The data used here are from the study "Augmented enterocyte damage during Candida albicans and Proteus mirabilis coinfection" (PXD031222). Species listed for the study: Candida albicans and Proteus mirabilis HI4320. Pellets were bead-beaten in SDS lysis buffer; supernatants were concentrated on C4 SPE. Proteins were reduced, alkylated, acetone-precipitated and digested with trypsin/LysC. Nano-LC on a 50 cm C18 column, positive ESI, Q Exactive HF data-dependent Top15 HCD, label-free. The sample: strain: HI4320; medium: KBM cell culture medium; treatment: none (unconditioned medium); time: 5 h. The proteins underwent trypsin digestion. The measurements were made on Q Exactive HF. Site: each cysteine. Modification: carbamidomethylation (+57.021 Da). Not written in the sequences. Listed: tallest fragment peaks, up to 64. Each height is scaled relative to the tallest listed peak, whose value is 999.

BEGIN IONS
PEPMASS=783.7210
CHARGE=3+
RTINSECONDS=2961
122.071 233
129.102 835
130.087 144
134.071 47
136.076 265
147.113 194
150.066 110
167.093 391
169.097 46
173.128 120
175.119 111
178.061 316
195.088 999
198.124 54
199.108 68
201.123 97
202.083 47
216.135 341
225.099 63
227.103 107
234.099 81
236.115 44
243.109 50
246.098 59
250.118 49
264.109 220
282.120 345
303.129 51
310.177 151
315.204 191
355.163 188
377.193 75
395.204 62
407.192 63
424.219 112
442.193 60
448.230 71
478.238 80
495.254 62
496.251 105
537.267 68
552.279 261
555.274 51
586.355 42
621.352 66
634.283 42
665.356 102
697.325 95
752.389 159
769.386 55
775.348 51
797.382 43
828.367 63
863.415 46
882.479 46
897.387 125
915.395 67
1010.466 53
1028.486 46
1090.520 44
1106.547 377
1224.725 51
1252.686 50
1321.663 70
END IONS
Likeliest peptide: GHSLTSNMSISKPEQSIGANYK, almost certain, 99%
Modifications: none
Formula: C99H161N29O35S
Precursor error: -0.8 ppm
Share of listed intensity explained: 78%
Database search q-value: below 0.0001
Protein match: Translocation and assembly module subunit TamA (PMI3390, B4F291)
Residues: 298-319
What each peak is: 195.088 = b2, 129.102 = y1-H2O, 167.093 = a2, 1106.547 = y10, 282.120 = b3, 216.135 = int SK, 136.076 = immonium Y, 552.279 = y5, 264.109 = b3-H2O, 147.113 = y1, 355.163 = int PEQ, 752.389 = y7, 310.177 = y2, 130.087 = y1-NH3, 897.387 = b9-H2O, 173.128 = int SL-CO, 424.219 = y3, 227.103 = int PE, 496.251 = b5, 665.356 = y6, 201.123 = int SL, 697.325 = b7, 478.238 = b5-H2O, 377.193 = b4-H2O, 1321.663 = y12, 199.108 = int PE-CO, 915.395 = b9, 828.367 = b8, 407.192 = y3-NH3, 225.099 = int HS, 495.254 = y4, 395.204 = b4, 442.193 = int PEQS, 198.124 = int SK-H2O, 1010.466 = b10-H2O, 555.274 = int PEQSI, 303.129 = int TSN, 243.109 = int GAN, 202.083 = int SN, 1028.486 = b10, 863.415 = y8-NH3